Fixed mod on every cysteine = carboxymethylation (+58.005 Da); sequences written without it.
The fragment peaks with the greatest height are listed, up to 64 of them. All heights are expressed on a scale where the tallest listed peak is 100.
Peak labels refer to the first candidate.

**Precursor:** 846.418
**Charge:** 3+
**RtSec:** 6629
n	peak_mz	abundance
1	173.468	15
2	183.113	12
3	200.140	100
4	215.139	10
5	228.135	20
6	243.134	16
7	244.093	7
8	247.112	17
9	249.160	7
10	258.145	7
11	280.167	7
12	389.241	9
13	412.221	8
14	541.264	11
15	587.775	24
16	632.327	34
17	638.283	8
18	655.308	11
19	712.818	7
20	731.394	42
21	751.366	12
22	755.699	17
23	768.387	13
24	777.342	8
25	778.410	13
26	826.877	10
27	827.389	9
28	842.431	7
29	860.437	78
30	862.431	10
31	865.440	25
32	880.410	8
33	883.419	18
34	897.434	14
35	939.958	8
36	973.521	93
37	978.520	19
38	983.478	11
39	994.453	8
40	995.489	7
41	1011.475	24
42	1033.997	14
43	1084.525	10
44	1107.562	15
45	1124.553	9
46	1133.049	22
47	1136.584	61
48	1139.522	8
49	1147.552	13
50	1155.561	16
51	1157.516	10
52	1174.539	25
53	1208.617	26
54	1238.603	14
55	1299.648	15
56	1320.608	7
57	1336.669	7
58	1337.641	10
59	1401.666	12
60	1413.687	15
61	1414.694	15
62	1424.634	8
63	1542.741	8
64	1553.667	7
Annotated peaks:
* 389.241 = y3
* 632.327 = y5
* 731.394 = y6
* 860.437 = y7
* 973.521 = y8
* 1136.584 = y9
* 1299.648 = y10
* 1413.687 = y11
* 1542.741 = y12
* 1155.561 = y19 2+
* 228.135 = b2
* 768.387 = b7
* 1124.553 = b10
* 1238.603 = b11
* 1401.666 = b12
* 258.145 = y2-H2O
* 842.431 = y7-H2O
* 751.366 = b7-NH3
* 200.140 = a2
* 244.093 = int NE
* 412.221 = int PTVN
* 541.264 = int PTVNE
* 655.308 = int PTVNEN
* 1414.694 = y11 13C
Top hit: NIPTVNENLENYYLEVNELEK (0.99)
Calculated mass: 2536.2333 Da; Matched intensity: 54%
Likely co-fragmented peptide: ELLQTELSGFLDAQK (2+), giving b2 243.134, y7 778.410, y8 865.440, y9 978.520, y10 1107.562, y11 1208.617, y12 1336.669

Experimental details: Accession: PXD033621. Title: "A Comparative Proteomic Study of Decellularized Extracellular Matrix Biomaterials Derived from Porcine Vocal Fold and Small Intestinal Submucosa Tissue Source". Sample origin: Sus scrofa. The sample: material: vocal fold; treatment: decellularized. Protease for the digest: trypsin. The data come from Orbitrap Fusion.